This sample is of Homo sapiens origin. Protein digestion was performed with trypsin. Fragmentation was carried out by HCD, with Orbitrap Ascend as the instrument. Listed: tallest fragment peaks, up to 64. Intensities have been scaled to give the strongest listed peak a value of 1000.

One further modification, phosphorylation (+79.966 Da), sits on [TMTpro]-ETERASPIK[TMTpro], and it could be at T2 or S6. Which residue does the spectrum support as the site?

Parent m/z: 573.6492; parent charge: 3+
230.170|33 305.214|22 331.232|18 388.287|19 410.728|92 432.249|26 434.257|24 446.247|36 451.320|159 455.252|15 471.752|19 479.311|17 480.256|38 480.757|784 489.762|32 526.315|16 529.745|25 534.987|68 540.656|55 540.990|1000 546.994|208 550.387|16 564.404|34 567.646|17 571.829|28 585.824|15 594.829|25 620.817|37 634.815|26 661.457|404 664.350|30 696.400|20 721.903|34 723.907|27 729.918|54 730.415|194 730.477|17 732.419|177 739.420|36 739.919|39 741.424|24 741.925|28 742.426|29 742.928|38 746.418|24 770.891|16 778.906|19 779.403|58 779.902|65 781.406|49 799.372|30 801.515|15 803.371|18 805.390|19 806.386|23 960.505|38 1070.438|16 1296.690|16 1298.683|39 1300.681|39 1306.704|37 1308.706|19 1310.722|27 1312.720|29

S6 is the site: [TMTpro]-ETERAS[Phospho]PIK[TMTpro]. Agreement with b4++ at 410.728, b5++ at 446.247 and b3 at 664.350 is found for S6 but not for T2.

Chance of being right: 99%
Annotated peaks: [(305.21, "cleaved tag"), (331.23, "y3++"), (410.73, "b4++"), (434.26, "b1"), (446.25, "b5++"), (451.32, "y1"), (479.31, "y6-H3PO4++"), (480.76, "b6-H3PO4++"), (529.75, "b6++"), (540.99, "prec-H3PO4+++"), (564.40, "y2"), (567.65, "prec-H2O+++"), (585.82, "b8-H3PO4++"), (634.82, "b8++"), (661.46, "y3"), (664.35, "b3"), (730.48, "y4-H3PO4"), (801.52, "y5-H3PO4"), (960.51, "b6-H3PO4")]